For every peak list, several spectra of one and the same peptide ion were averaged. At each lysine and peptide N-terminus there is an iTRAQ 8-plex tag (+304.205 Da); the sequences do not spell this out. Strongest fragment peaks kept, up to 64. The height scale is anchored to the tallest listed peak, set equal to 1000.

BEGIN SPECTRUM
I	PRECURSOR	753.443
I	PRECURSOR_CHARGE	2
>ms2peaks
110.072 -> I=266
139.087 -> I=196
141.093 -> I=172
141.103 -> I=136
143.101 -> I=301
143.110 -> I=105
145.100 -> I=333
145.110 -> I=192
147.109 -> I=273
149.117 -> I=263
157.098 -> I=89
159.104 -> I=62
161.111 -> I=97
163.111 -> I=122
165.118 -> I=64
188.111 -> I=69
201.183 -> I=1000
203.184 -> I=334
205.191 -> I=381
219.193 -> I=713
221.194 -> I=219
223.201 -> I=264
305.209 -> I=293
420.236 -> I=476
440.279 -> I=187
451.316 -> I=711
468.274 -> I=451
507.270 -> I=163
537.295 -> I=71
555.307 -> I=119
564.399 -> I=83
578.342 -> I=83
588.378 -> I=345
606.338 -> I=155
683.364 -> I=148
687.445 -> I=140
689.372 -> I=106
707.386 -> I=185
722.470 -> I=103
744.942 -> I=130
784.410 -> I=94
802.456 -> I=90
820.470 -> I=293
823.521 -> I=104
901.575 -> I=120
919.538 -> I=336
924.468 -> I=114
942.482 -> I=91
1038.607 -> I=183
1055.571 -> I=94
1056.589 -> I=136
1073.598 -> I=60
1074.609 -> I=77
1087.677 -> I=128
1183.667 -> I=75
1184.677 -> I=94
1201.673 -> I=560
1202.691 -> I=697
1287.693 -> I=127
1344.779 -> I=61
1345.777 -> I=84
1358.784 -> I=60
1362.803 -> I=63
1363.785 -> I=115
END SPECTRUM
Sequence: YSQTGTLK
ID confidence: secure, 99%
Modified residues: only the fixed ones
Monoisotopic mass: 1504.8711 Da
Bond coverage: 6 of 7
Protein: Multidrug resistance protein MdtE (mdtE, P37636)
Location: 250-257
Residues the ladder does not order: G5-T6
Annotation: 451.316 y(1), 564.399 y(2), 722.470 y(4), 823.521 y(5), 1038.607 y(7), 468.274 b(1), 555.307 b(2), 683.364 b(3), 784.410 b(4), 942.482 b(6), 1055.571 b(7), 537.295 b(2)-H2O, 924.468 b(6)-H2O, 440.279 a(1), 305.209 tag ion

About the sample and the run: Biological source: Escherichia coli. Dissociation method: HCD.